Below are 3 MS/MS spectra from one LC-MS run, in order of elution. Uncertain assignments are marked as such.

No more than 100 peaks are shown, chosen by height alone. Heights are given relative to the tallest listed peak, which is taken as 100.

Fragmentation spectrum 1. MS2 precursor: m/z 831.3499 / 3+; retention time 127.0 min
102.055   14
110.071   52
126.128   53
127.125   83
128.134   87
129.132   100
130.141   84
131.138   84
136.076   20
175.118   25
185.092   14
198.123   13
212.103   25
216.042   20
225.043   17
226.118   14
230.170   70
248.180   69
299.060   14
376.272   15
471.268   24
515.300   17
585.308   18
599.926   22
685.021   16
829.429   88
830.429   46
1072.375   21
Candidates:
1) [TMT6plex]-DRDY[Phospho]DDIDDDDPFNPQAR at M+1, probability 60%
2) none of these, probability 40%
Neutral mass: 2491.028 Da (M+1 peak)
Fragment matches:
126.128  reporter ion
127.125  reporter ion
128.134  reporter ion
129.132  reporter ion
130.141  reporter ion
131.138  reporter ion
136.076  imm. Y
175.118  y1
216.042  imm. Y(ph)
230.170  tag ion
471.268  y4
585.308  y5
829.429  y7
830.429  y7+i
1072.375  b6-NH3

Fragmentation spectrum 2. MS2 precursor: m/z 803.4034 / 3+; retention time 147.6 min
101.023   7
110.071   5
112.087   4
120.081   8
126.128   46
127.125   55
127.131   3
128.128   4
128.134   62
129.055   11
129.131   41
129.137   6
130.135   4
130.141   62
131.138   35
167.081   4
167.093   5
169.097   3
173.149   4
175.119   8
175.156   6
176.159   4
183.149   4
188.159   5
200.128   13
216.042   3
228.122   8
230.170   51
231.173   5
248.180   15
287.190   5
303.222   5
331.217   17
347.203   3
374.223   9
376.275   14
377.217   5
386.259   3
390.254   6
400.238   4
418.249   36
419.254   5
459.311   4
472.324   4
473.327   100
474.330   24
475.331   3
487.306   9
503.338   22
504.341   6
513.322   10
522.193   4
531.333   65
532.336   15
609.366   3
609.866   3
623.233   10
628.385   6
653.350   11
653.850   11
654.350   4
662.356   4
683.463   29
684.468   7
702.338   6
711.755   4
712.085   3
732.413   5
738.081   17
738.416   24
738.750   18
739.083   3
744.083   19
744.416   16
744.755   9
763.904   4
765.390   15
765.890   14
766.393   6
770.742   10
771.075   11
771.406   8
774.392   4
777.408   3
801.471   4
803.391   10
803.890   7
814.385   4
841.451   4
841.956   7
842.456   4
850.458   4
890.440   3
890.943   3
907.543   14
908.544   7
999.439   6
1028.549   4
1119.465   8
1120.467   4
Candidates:
1) [TMT6plex]-TSLPPIS[Phospho]PGRY[Phospho]S[Phospho]PIPK[TMT6plex], probability 99%
Precursor error: +5.1 ppm
Neutral mass: 2407.188 Da
Fragment matches:
112.087  imm. R-NH3
126.128  reporter ion
127.125  reporter ion
127.131  reporter ion
128.128  reporter ion
128.134  reporter ion
129.131  reporter ion
129.137  reporter ion
130.135  reporter ion
130.141  reporter ion
131.138  reporter ion
216.042  imm. Y(ph)
230.170  tag ion
231.173  tag ion+i
303.222  a1
331.217  b1
376.275  y1
390.254  a2
400.238  b2-H2O
418.249  b2
419.254  b2+i
473.327  y2
474.330  y2+i
475.331  y2+2i
503.338  a3
504.341  a3+i
513.322  b3-H2O
531.333  b3
532.336  b3+i
609.366  b10-H3PO4(2+)
609.866  b10-H3PO4(2+)+i
628.385  b4
653.350  y9-H3PO4(2+)
653.850  y9-H3PO4(2+)+i
654.350  y9-H3PO4(2+)+2i
683.463  y4
684.468  y4+i
702.338  y9(2+)
770.742  precursor-H3PO4(3+)
771.075  precursor-H3PO4(3+)+i
771.406  precursor-H3PO4(3+)+2i
850.458  y5
890.440  y13-H3PO4(2+)
890.943  y13-H3PO4(2+)+i
907.543  b7-H3PO4
908.544  b7-H3PO4+i

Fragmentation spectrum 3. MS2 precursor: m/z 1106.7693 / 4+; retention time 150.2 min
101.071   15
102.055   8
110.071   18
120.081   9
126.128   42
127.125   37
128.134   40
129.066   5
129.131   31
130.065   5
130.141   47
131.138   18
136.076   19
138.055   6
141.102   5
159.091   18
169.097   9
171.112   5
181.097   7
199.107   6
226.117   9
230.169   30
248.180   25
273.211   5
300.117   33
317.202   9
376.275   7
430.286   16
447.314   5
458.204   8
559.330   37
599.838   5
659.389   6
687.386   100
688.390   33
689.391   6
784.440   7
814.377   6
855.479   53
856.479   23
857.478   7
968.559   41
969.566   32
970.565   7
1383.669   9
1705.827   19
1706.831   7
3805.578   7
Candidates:
1) [TMT6plex]-SIEQPALPSDWSEQNSAFFQQPSHGGNLETREPT[Phospho]NTL at M+2, probability 15%
2) [TMT6plex]-SIEQPALPSDWSEQNSAFFQQPSHGGNLETREPTNT[Phospho]L at M+2, probability 10%
3) [TMT6plex]-SIEQPALPSDWSEQNSAFFQQPSHGGNLET[Phospho]REPTNTL at M+2, probability 10%
4) none of these, probability 65%
The peaks do not settle the modification site.
Neutral mass: 4423.048 Da (M+2 peak)
Fragment matches, assuming the first:
101.071  imm. Q
102.055  imm. E
110.071  imm. H
120.081  imm. F
126.128  reporter ion
127.125  reporter ion
128.134  reporter ion
129.131  reporter ion
130.141  reporter ion
131.138  reporter ion
141.102  PA-CO internal
159.091  imm. W
169.097  PA internal
226.117  QP internal
230.169  tag ion
300.117  PSD internal
317.202  b1
430.286  b2
559.330  b3
659.389  a4
687.386  b4
688.390  b4+i
689.391  b4+2i
784.440  b5
855.479  b6
856.479  b6+i
857.478  b6+2i
968.559  b7
969.566  b7+i
970.565  b7+2i

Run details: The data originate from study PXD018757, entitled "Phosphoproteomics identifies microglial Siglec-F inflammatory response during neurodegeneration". The origin of the sample is Mus musculus. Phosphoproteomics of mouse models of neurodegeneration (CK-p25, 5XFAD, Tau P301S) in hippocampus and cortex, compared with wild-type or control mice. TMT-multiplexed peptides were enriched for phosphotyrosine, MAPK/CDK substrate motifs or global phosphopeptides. The protease here was trypsin. Fragmentation type: HCD.